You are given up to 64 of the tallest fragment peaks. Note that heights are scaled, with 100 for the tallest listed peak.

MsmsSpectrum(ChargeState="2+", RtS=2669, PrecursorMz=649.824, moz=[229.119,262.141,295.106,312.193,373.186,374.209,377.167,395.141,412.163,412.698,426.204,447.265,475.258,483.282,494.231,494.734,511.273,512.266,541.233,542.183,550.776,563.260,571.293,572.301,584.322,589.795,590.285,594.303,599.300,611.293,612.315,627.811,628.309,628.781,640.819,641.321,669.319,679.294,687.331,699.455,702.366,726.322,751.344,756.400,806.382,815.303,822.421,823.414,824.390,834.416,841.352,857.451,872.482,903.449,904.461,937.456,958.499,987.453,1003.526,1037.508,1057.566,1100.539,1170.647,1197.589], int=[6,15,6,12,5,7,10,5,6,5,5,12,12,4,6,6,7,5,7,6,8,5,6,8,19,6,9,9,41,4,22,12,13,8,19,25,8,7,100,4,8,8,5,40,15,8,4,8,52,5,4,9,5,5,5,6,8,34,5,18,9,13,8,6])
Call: TPIYHPNVDDK
Certainty: near certain
Could also be: none close
Molecular formula: C58H87N15O19 | Theoretical neutral mass: 1297.6303 Da | Matched intensity: 63% | Bonds covered: 9 of 10 | Peptide ends: one end was not made by the enzyme
Labelled peaks: 262.141 (y2); 377.167 (y3); 590.285 (y5); 687.331 (y6); 824.390 (y7); 412.698 (y7++); 987.453 (y8); 494.231 (y8++); 1100.539 (y9); 550.776 (y9++); 1197.589 (y10); 599.300 (y10++); 312.193 (b3); 475.258 (b4); 612.315 (b5); 823.414 (b7); 1037.508 (b9); 669.319 (y6-H2O); 594.303 (b5-H2O); 806.382 (b7-NH3); 904.461 (b8-H2O); 584.322 (a5); 640.819 (precursor-H2O++); 374.209 (internal PIY); 494.734 (y8++ 13C); 641.321 (precursor-H2O++ 13C)

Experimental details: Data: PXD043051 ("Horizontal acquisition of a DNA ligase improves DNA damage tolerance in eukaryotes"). The material is from Adineta vaga. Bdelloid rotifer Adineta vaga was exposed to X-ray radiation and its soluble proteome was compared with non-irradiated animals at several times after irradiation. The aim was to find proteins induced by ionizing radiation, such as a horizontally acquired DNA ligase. Conditions of this sample: material: whole animal soluble protein extract. The proteins underwent trypsin digestion. Mass spectrometer used: timsTOF Pro.